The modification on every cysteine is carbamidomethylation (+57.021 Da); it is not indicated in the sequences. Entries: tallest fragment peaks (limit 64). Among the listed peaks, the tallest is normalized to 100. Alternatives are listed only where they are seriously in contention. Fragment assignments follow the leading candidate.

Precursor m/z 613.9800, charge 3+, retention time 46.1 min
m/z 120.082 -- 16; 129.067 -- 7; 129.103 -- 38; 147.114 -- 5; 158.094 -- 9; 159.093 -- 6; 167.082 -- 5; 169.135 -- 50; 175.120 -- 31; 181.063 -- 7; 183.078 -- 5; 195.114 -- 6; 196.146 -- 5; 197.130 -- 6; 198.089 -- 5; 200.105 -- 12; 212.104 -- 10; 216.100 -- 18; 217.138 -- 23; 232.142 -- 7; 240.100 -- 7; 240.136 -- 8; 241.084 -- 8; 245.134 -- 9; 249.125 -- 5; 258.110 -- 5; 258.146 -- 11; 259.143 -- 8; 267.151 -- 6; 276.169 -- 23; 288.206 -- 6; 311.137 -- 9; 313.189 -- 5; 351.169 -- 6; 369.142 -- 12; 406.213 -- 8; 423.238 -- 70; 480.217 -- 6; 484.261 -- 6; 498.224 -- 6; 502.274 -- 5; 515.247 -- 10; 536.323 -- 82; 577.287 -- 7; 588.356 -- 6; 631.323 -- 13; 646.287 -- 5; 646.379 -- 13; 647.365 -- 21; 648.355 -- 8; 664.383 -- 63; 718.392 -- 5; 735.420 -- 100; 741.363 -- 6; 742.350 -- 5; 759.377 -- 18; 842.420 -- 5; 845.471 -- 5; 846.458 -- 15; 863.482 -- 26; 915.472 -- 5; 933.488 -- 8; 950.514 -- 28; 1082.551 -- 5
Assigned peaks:
y1: 175.120
y2: 276.169
y3: 423.238
y4: 536.323
y5: 664.383
y6: 735.420
y7: 863.482
y8: 950.514
b2: 245.134
b4: 502.274
b5: 631.323
b6: 759.377
y1-NH3: 158.094
y2-NH3: 259.143
y3-NH3: 406.213
y6-NH3: 718.392
y7-H2O: 845.471
y7-NH3: 846.458
y8-NH3: 933.488
b4-H2O: 484.261
b6-H2O: 741.363
b6-NH3: 742.350
a2: 217.138
internal-SQ-H2O: 198.089
internal-QA: 200.105
internal-SQ: 216.100
internal-EQ-H2O: 240.100
internal-KE-H2O: 240.136
internal-FT: 249.125
internal-EQ: 258.110
internal-KE: 258.146
internal-AQL: 313.189
internal-KEEQ: 515.247
imm F: 120.082
Possible peptides:
* LMKEEQMSQAQLFTR - confident
Modifications: none | Molecular formula: C78H130N22O25S2 | Theoretical neutral mass: 1838.9019 Da | Precursor error: +8.8 ppm | Explained intensity: 70% | Bonds covered: 12 of 14 | Source protein: Acyl-coenzyme A thioesterase THEM4 (THEM4, Q5T1C6) | Species: Homo sapiens | Measured neutral mass: 1838.918 Da | Residues whose order the peaks leave open: L1-M2, K3-E4

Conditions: Organism: Homo sapiens. Protease for the digest: trypsin. The peptide ions were fragmented by HCD.